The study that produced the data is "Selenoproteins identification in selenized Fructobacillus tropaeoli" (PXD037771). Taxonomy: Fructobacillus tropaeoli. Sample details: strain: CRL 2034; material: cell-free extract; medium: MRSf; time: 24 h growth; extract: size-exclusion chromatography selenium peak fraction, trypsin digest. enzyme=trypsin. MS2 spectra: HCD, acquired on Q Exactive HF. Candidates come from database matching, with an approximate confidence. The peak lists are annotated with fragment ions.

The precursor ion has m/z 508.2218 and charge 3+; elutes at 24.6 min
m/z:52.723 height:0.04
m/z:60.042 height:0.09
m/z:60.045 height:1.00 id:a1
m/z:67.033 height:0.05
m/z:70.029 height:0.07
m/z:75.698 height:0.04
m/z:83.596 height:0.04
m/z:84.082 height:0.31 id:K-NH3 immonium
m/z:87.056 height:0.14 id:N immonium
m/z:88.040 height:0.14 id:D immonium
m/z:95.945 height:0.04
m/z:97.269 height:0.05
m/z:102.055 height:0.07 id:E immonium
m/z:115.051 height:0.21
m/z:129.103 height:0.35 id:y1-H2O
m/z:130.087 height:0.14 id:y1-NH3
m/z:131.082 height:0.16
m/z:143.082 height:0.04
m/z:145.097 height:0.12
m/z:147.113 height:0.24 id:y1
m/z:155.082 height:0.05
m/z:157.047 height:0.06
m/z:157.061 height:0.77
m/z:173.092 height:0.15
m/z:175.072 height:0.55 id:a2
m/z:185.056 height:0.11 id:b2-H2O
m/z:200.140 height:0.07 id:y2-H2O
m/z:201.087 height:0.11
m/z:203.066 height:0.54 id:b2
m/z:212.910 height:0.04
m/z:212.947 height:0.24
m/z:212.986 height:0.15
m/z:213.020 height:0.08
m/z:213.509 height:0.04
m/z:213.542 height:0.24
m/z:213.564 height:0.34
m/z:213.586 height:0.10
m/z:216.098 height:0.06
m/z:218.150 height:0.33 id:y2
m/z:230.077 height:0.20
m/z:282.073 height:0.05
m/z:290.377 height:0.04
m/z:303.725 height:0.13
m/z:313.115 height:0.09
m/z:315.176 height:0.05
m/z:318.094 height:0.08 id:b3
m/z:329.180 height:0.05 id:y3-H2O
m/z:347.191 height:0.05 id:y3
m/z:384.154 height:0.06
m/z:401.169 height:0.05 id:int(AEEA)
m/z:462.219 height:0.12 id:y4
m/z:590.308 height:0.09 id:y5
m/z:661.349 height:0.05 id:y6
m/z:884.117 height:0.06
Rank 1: SDDNTAEEAKDEAK
Confidence: very high, 99%
Modifications: none | Chemical formula: C59H95N17O30 | Theoretical neutral mass: 1521.6431 Da | Bond coverage: 8 of 13 | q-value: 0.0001 | From protein: Preprotein translocase, YajC subunit (yajC, A0A3F3HFG4) | Protein's organism: Fructobacillus tropaeoli | Measured neutral mass: 1521.644 Da | Order taken from the database: S1-D2, N4-E8